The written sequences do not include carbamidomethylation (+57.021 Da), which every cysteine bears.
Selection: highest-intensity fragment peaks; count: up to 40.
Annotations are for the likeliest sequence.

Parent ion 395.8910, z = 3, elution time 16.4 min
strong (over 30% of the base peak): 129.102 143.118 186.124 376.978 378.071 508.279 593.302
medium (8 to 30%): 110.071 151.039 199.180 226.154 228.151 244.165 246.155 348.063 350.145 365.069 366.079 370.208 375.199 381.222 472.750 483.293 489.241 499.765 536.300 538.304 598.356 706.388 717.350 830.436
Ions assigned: y2 +AR = 246.16, y3 +E = 375.20, y4 +N = 489.24, y6 +EV = 717.35, y7 +L = 830.44, y9^2 +GK = 508.28, b6 = 598.36, y9-NH3^2 = 499.77, b5-H2O^2 = 226.15, a2 = 143.12, int(GK) = 186.12
Suggested sequence: GIGKLEVNEAR (secure, 99%)
Modified residues: none
Elemental formula: C50H88N16O17
Calculated monoisotopic mass: 1184.6513 Da
Explained intensity: 46%
Bond coverage: 7 of 10
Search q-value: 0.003
Order not fixed by the main ion series: G1-I2, G3-K4, A10-R11

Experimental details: Metaproteomic analysis of biological traces recovered from historical garments to identify proteins from humans, microbes and other organisms. Thirteen textile samples were analysed. Experimental condition: material: biological traces on historical clothing; extract: SDS-PAGE single band, trypsin digest. The proteins were cleaved with trypsin. Acquired on Orbitrap Astral.